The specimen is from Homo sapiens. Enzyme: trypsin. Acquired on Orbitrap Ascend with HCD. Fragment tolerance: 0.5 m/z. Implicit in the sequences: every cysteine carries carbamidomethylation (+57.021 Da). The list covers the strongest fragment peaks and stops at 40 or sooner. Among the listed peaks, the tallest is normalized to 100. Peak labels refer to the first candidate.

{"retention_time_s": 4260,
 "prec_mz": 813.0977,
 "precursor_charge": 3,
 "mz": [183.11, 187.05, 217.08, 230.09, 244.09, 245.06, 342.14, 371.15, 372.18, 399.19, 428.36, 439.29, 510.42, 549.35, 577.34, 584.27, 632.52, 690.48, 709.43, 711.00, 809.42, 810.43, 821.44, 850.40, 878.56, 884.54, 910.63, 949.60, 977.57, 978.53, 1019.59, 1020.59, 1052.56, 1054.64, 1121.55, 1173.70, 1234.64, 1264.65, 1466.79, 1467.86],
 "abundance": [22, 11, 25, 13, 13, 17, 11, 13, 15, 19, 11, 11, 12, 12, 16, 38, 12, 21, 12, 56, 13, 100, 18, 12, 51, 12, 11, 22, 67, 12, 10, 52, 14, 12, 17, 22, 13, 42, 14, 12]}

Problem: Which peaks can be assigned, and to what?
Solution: {"y3": 372.18, "y4++": 244.09, "y5": 584.27, "y7": 810.43, "y9": 1020.59, "y11": 1264.65, "b6": 577.34, "b7": 690.48, "b8": 821.44, "b9": 878.56, "b10": 977.57, "b12": 1173.70, "b14++": 709.43, "a6": 549.35, "a10": 949.60, "b10 isotope": 978.53}

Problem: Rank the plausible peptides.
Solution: AVVHGILMGVPVPFPIPEPDGCK[Label:13C(6)15N(2)]
Certainty: very high

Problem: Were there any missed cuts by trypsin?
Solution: The peptide contains none.

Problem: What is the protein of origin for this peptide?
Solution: NPC intracellular cholesterol transporter 2 (NPC2, P61916), residues 72 to 94.